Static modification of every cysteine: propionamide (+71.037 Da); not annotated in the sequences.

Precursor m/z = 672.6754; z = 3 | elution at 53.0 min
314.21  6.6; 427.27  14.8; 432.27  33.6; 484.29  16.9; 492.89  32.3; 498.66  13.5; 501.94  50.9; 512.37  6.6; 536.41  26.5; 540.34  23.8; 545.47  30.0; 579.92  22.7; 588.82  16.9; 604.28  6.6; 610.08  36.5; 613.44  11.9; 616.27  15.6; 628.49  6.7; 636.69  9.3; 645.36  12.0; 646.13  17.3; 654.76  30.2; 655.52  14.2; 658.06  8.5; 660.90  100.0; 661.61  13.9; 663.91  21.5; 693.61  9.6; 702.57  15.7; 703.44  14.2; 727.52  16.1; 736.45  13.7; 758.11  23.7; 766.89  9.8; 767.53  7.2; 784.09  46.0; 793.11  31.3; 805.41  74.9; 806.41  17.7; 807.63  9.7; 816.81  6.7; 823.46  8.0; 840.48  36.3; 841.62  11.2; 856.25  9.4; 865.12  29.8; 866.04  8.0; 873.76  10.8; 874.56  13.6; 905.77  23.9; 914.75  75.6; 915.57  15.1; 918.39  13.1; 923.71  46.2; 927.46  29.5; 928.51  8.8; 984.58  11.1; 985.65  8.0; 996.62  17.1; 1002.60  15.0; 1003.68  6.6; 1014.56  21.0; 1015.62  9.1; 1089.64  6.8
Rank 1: AVVDVENLSSPSDGTLPTSK [firm]
Mods: none
Formula: C85H142N22O34
Mass error: -0.7 ppm
Share of listed intensity explained: 41%
Backbone bonds with an ion: 11 of 19
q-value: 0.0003
From protein: Protein translocase subunit SecA 1 (secA1, Q18CN0)
Residues: 844-863
Taxon: Clostridioides difficile
Measured neutral mass: 2015.004 Da
Assignments:
- y(10)(2+), 501.94
- y(18)(2+), 923.71
- b(16)-18(2+), 784.09
- b(8), 840.48
- y(4), 432.27
- b(16)(2+), 793.11
- y(11)(2+) or y(5), 545.47
- b(9), 927.46
- b(10), 1014.56
- y(12)(2+), 588.82
- b(5), 484.29
- b(15)-18(2+) or b(7), 727.52
- y(14)(2+), 702.57
- y(10), 1002.60
- y(7), 703.44
- b(15)(2+), 736.45
- y(13)(2+), 645.36
- b(6), 613.44
- y(10)-18, 984.58
- y(15)(2+), 766.89
- b(10) M+1, 1015.62
- b(9) M+1, 928.51
- b(8)-17, 823.46
- y(10)-18 M+1, 985.65
- y(11), 1089.64
- y(16)(2+), 816.81
- y(6)-18, 628.49
- y(10) M+1, 1003.68

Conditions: This sample is of Clostridioides difficile 630 origin. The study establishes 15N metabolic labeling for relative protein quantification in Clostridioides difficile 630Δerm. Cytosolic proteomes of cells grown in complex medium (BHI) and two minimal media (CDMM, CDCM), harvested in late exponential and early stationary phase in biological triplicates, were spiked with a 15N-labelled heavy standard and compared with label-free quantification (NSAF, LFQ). Protein digestion was performed with trypsin. Precursors were fragmented using CID; instrument: LTQ Orbitrap Velos. Fragment masses are of low resolution, good to about 0.5 m/z.